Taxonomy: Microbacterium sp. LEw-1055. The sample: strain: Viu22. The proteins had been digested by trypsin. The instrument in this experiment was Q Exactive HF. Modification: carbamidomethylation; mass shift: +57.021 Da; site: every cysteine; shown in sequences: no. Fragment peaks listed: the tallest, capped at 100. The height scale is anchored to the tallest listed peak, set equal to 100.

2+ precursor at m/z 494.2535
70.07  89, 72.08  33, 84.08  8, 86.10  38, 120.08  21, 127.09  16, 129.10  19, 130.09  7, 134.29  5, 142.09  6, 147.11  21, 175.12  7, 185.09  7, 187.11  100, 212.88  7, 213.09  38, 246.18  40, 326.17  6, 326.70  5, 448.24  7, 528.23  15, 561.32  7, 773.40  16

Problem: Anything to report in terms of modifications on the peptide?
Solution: No.

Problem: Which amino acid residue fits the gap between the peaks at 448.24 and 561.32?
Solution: It works out to 113.08, which fits leucine or isoleucine (L/I) (residue mass 113.08).

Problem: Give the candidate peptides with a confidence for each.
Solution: DVPDISDVK
Est. probability: 0.99

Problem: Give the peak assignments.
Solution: a2 = 187.11, immonium P = 70.07, y2 = 246.18, immonium L/I = 86.10, internal PD = 213.09, immonium V = 72.08, y1 = 147.11, y1-H2O = 129.10, y7 = 773.40, internal PDISD = 528.23, immonium K-NH3 = 84.08, internal PD-CO = 185.09, y1-NH3 = 130.09, y4 = 448.24, y5 = 561.32, internal PDI = 326.17

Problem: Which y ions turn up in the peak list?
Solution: y1, y2, y4, y5 and y7.

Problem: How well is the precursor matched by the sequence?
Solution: Theoretical m/z = 494.2533, thus error = +0.4 ppm.

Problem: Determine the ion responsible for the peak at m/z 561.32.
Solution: That's y5 at m/z 561.32, in other words the last 5 residues (ISDVK), charge 1+.

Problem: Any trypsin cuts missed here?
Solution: It has none.